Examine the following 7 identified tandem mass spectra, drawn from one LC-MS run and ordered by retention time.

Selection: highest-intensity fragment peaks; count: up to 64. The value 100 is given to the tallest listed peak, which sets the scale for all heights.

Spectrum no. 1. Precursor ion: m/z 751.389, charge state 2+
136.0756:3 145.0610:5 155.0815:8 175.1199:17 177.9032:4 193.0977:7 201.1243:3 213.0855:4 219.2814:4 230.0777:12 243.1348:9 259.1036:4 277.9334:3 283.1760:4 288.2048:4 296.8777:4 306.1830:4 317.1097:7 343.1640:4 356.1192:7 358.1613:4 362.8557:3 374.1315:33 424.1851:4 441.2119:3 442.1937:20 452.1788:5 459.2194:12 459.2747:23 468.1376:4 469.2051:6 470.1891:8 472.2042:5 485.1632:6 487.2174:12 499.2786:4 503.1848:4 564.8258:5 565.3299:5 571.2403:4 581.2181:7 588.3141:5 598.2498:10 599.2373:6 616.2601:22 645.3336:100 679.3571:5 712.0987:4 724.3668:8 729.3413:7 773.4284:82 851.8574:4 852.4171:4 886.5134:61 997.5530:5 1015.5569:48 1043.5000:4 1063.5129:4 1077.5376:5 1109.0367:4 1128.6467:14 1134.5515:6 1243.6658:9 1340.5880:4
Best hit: GSNDLEIKGEGNIR
Estimated confidence: 99%
Theoretical neutral mass: 1500.7532 Da | Intensity explained: 79% | Bonds covered: 11 of 13
Matched peaks:
145.0610 → b2
175.1199 → y1
230.0777 → int(ND)
243.1348 → int(LE)
259.1036 → b3
288.2048 → y2
317.1097 → int(SND)
343.1640 → int(NDL)
356.1192 → b4-H2O
358.1613 → int(DLE)
374.1315 → b4
459.2194 → a5
459.2747 → y4
469.2051 → b5-H2O
470.1891 → b5-NH3
472.2042 → int(NDLE)
487.2174 → b5
499.2786 → y9-H2O^2
564.8258 → y10^2
565.3299 → y10^2 iso1
588.3141 → y5
598.2498 → b6-H2O
599.2373 → b6-NH3
616.2601 → b6
645.3336 → y6
679.3571 → y12^2
729.3413 → b7
773.4284 → y7
886.5134 → y8
997.5530 → y9-H2O
1015.5569 → y9
1043.5000 → b10
1128.6467 → y10
1243.6658 → y11

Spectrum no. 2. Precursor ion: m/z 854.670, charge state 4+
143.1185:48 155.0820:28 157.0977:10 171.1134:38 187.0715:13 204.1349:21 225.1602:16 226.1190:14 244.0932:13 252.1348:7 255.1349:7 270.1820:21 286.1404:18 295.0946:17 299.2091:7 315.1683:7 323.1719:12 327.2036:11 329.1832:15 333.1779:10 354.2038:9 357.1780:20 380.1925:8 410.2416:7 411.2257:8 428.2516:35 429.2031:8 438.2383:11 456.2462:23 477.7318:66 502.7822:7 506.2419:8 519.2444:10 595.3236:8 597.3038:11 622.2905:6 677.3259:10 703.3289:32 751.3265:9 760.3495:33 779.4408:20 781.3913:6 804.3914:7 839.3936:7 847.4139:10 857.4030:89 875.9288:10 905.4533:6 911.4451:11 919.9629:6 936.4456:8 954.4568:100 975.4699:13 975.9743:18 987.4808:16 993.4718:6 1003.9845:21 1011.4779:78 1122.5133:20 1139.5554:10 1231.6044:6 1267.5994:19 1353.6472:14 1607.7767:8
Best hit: GLVGEPGPAGSKGESGNKGEPGSVGAQGPPGPSGEEGK
Estimated confidence: 90%
Theoretical neutral mass: 3414.6288 Da | Intensity explained: 74% | Bonds covered: 14 of 37
Matched peaks:
143.1185 → a2
155.0820 → int(PG)
157.0977 → int(VG)
171.1134 → b2
187.0715 → int(GE)
204.1349 → y2
226.1190 → int(GPA)
252.1348 → int(PGP)
270.1820 → b3
286.1404 → int(VGE)
299.2091 → a4
315.1683 → y3-H2O
323.1719 → int(PGPA)
327.2036 → b4
333.1779 → y3
380.1925 → int(QGPP)
428.2516 → a5
429.2031 → y9^2
438.2383 → b5-H2O
456.2462 → b5
477.7318 → y10^2
506.2419 → y11^2
519.2444 → y5
703.3289 → y7
760.3495 → y8
804.3914 → y18^2
839.3936 → y9-H2O
857.4030 → y9
936.4456 → y10-H2O
954.4568 → y10
987.4808 → y33^3
993.4718 → y11-H2O
1011.4779 → y11
1122.5133 → y12-NH3
1231.6044 → b28^2
1267.5994 → y14
1607.7767 → y18

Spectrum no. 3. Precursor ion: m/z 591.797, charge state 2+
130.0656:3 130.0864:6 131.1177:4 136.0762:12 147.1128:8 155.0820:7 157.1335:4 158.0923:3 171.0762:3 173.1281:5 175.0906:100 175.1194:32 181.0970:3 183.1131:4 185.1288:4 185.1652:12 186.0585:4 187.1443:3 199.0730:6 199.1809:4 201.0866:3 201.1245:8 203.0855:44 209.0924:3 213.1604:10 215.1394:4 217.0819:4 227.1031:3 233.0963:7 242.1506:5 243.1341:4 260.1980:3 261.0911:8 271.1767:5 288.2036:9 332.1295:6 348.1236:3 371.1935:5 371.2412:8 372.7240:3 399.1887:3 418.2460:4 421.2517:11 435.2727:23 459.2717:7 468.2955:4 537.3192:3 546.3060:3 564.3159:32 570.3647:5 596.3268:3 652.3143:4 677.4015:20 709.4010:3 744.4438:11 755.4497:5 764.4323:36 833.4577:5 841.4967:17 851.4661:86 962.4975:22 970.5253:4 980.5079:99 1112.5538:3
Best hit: AMESSLEFLR
Estimated confidence: 99%
Theoretical neutral mass: 1181.5751 Da | Intensity explained: 74% | Bonds covered: 8 of 9
Matched peaks:
158.0923 → y1-NH3
173.1281 → int(SL-CO)
175.0906 → a2
175.1194 → y1
183.1131 → int(SL-H2O)
199.0730 → int(ES-H2O)
201.1245 → int(SL)
203.0855 → b2
215.1394 → int(LE-CO)
217.0819 → int(ES)
233.0963 → int(ME-CO)
243.1341 → int(LE)
261.0911 → int(ME)
271.1767 → y2-NH3
288.2036 → y2
332.1295 → b3
348.1236 → int(MES)
418.2460 → y3-NH3
435.2727 → y3
546.3060 → y4-H2O
564.3159 → y4
677.4015 → y5
764.4323 → y6
833.4577 → y7-H2O
851.4661 → y7
962.4975 → y8-H2O
980.5079 → y8

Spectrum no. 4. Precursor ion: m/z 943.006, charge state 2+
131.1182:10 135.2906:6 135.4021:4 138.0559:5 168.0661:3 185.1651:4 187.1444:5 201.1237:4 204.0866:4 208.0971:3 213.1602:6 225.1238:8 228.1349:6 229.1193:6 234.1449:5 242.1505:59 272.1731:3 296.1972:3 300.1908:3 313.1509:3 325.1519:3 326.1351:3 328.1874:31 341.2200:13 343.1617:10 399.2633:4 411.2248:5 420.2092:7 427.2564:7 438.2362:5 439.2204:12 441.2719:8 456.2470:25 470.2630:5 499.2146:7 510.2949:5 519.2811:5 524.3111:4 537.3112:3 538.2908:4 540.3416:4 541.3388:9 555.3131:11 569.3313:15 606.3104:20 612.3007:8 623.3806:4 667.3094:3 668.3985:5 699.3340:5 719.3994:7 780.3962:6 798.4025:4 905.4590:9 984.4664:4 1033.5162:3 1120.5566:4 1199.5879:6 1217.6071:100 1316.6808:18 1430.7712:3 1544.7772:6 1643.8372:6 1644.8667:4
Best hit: IQGGVNVPGYPGPPGPPGPK
Estimated confidence: 90%
Theoretical neutral mass: 1883.9894 Da | Intensity explained: 35% | Bonds covered: 5 of 19
Matched peaks:
225.1238 → b2-NH3
242.1505 → b2
438.2362 → b5-NH3
1120.5566 → y12
1217.6071 → y13
1316.6808 → y14
1430.7712 → y15
1643.8372 → y18

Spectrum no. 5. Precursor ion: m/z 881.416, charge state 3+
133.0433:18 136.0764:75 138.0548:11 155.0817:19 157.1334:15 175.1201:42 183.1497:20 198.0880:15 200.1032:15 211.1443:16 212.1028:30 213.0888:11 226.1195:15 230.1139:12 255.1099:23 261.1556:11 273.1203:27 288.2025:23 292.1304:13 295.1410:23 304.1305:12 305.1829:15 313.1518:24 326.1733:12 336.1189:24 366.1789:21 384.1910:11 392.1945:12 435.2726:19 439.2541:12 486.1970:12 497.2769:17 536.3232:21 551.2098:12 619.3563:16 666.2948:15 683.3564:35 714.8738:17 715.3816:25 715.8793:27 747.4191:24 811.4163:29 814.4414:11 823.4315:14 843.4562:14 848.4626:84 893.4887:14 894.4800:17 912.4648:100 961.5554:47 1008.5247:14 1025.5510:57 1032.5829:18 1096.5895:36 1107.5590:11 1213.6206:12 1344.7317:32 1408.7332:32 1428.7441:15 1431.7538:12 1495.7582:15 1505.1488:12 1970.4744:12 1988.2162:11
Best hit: GSQFTYGDYQSPNTAITQM[+15.9949]TFLR
Estimated confidence: 99%
Theoretical neutral mass: 2641.2119 Da | Intensity explained: 62% | Bonds covered: 12 of 22
Matched peaks:
136.0764 → immonium Y
175.1201 → y1
255.1099 → b3-H2O
273.1203 → b3
288.2025 → y2
295.1410 → int(QSP-H2O)
313.1518 → int(QSP)
336.1189 → int(YGD)
384.1910 → int(PNTA)
435.2726 → y3
497.2769 → int(PNTAI)
536.3232 → y4
619.3563 → y5-CH4SO
666.2948 → b6-H2O
683.3564 → y5
747.4191 → y6-CH4SO
811.4163 → y6
848.4626 → y7-CH4SO
912.4648 → y7
961.5554 → y8-CH4SO
1008.5247 → y8-NH3
1025.5510 → y8
1032.5829 → y9-CH4SO
1096.5895 → y9
1344.7317 → y12-CH4SO
1408.7332 → y12
1495.7582 → y13

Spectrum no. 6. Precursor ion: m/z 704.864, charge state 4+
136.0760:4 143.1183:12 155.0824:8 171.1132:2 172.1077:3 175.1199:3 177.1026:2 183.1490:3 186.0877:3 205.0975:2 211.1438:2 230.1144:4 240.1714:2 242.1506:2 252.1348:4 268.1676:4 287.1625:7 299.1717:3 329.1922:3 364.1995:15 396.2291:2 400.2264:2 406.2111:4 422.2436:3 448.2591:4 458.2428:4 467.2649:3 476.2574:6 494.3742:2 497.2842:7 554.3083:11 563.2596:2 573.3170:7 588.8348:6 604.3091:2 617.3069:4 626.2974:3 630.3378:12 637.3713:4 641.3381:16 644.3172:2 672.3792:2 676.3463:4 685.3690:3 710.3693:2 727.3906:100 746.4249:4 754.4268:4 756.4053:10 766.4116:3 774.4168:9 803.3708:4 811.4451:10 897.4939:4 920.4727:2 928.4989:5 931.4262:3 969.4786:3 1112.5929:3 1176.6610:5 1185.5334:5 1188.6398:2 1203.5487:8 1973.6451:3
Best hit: GFTGLQGLPGPPGPNGEQGSAGIPGPFGPR
Estimated confidence: 90%
Theoretical neutral mass: 2815.4042 Da | Intensity explained: 65% | Bonds covered: 12 of 29
Matched peaks:
143.1183 → int(GL-CO)
155.0824 → int(PG)
171.1132 → int(GL)
175.1199 → y1
177.1026 → a2
183.1490 → int(LP-CO)
186.0877 → int(QG)
205.0975 → b2
211.1438 → int(LP)
242.1506 → int(LQ)
252.1348 → int(PGP)
268.1676 → int(GLP)
287.1625 → y5^2
299.1717 → int(GLQ)
329.1922 → y3
364.1995 → y7^2
406.2111 → int(PGPPG)
448.2591 → a5
458.2428 → b5-H2O
476.2574 → b5
573.3170 → y5
604.3091 → b6
630.3378 → y6
676.3463 → y14-H2O^2
710.3693 → y7-NH3
727.3906 → y7
746.4249 → a8
756.4053 → b8-H2O
774.4168 → b8
897.4939 → y9
928.4989 → b10
1112.5929 → y12

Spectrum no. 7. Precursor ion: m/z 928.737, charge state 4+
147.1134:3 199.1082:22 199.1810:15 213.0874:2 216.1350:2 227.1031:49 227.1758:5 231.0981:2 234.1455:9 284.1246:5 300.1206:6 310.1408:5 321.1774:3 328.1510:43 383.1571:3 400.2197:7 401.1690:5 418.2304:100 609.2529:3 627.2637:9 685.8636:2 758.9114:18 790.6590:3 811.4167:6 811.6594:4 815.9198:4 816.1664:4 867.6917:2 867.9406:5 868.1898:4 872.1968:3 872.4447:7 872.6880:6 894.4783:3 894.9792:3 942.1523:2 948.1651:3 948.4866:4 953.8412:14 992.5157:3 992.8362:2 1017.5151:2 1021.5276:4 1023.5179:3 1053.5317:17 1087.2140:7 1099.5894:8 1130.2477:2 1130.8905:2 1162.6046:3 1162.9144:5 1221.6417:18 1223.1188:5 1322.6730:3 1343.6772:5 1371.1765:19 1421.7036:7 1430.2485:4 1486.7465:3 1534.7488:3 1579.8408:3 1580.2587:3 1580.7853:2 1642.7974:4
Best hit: LLPETPSDPFAIWQITDRDYRPQVGVIADPSSK
Estimated confidence: 90%
Theoretical neutral mass: 3710.8944 Da | Intensity explained: 71% | Bonds covered: 11 of 32
Matched peaks:
147.1134 → y1
199.1082 → int(TP)
199.1810 → a2
213.0874 → int(DP)
216.1350 → y2-H2O
227.1031 → int(PE)
227.1758 → b2
231.0981 → int(ET)
234.1455 → y2
284.1246 → int(ADP)
300.1206 → int(PSD)
310.1408 → int(PET-H2O)
321.1774 → y3
328.1510 → int(PET)
400.2197 → y4-H2O
401.1690 → int(TPSD)
418.2304 → y4
627.2637 → int(PETPSD)
758.9114 → y14^2
872.1968 → y31^4
872.4447 → y31^4 iso1
872.6880 → y31^4 iso2
894.4783 → y16^2
894.9792 → y16^2 iso1
953.8412 → y25^3
1053.5317 → y28^3
1087.2140 → y29^3
1130.2477 → y30^3
1430.2485 → y25^2

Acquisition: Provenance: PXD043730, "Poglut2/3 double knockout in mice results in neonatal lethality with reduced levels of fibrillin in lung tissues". Material from Mus musculus was analysed. Digestion of the proteins employed trypsin. Instrument: Q Exactive, HCD.